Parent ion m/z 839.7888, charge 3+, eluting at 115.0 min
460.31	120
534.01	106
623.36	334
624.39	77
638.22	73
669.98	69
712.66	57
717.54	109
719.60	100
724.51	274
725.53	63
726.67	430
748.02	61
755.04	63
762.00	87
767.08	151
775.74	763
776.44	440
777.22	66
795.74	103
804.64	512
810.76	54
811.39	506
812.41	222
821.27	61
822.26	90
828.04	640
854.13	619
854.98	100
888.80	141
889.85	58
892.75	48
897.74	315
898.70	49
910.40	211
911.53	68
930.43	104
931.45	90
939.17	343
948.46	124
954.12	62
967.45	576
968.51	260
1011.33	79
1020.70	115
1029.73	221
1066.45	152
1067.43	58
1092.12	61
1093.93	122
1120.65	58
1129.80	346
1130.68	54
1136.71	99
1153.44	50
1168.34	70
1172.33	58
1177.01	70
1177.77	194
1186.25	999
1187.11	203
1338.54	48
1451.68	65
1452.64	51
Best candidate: LVTEYGTALDKFLVGVSTYEAIK, probability 0.99
Modifications: none | Precursor mass error: +1.3 ppm | Share of listed intensity explained: 73% | Bond coverage: 12 of 22
Assigned peaks:
460.31 y4
534.01 y10^2+
623.36 y5
624.39 y5 13C
638.22 y18^3+
669.98 b12^2+
717.54 b13-H2O^2+
724.51 y6
725.53 y6 13C
726.67 b13^2+
767.08 b14-H2O^2+
775.74 b14^2+
795.74 b15-H2O^2+ or b15-NH3^2+
804.64 b15^2+
811.39 y7
812.41 y7 13C
854.13 b16^2+
888.80 b17-H2O^2+ or b17-NH3^2+
897.74 b17^2+
910.40 y8
911.53 y8 13C
930.43 b9-H2O
939.17 b18-H2O^2+
948.46 b9
967.45 y9
968.51 y9 13C
1020.70 b19-H2O^2+
1029.73 b19^2+
1066.45 y10
1067.43 y10 13C
1120.65 b21-H2O^2+
1129.80 b21^2+
1186.25 b22^2+
1338.54 b12
1451.68 b13
1452.64 b13 13C

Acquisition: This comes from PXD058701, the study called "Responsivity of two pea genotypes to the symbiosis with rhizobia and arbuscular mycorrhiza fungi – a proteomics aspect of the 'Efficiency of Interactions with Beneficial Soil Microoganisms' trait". The sample originates from Lathyrus oleraceus. Conditions of this sample: strain: k-3358 (low responsive); material: root; treatment: non-inoculated control; time: 4 weeks growth; medium: non-sterile soil. Digestion: trypsin. Fragmentation: CID; instrument: LTQ Orbitrap. Low-resolution MS/MS; allow 0.5 m/z on fragment masses.